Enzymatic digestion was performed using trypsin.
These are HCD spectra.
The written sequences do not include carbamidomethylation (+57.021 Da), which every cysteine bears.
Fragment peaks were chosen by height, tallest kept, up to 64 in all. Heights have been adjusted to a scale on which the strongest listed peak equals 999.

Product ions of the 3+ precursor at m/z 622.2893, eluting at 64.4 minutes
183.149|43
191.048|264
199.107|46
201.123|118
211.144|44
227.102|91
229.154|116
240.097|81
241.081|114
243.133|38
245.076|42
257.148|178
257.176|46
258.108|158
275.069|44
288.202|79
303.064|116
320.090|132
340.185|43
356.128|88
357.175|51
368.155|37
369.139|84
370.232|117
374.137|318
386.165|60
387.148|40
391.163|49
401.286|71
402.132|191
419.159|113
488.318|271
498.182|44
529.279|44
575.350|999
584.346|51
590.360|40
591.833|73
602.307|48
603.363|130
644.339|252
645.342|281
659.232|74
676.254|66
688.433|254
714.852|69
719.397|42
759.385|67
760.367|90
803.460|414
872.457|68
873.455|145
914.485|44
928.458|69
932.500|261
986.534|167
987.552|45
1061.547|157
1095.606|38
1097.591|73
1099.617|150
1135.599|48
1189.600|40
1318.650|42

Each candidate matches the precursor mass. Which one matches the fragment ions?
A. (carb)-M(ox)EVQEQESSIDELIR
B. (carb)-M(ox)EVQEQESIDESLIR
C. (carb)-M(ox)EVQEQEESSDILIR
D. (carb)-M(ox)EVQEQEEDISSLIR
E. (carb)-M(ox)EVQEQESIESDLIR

Option D. Matched b and y fragment ions: 10 for A, 11 for B, 11 for C, 14 for D and 10 for E.

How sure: 99%
Fragment annotation: 288.202 [y2], 401.286 [y3], 488.318 [y4], 575.350 [y5], 688.433 [y6], 803.460 [y7], 932.500 [y8], 1061.547 [y9], 1189.600 [y10], 1318.650 [y11], 191.048 [b1], 320.090 [b2], 419.159 [b3], 676.254 [b5], 914.485 [y8-H2O], 714.852 [y12-H2O^2+], 659.232 [b5-NH3], 391.163 [a3], 201.123 [int(IS)], 240.097 [int(QE-H2O)], 245.076 [int(ED)], 258.108 [int(QE)], 357.175 [int(EVQ)], 368.155 [int(QEQ-H2O)], 369.139 [int(EQE-H2O)], 386.165 [int(QEQ)], 387.148 [int(EQE)]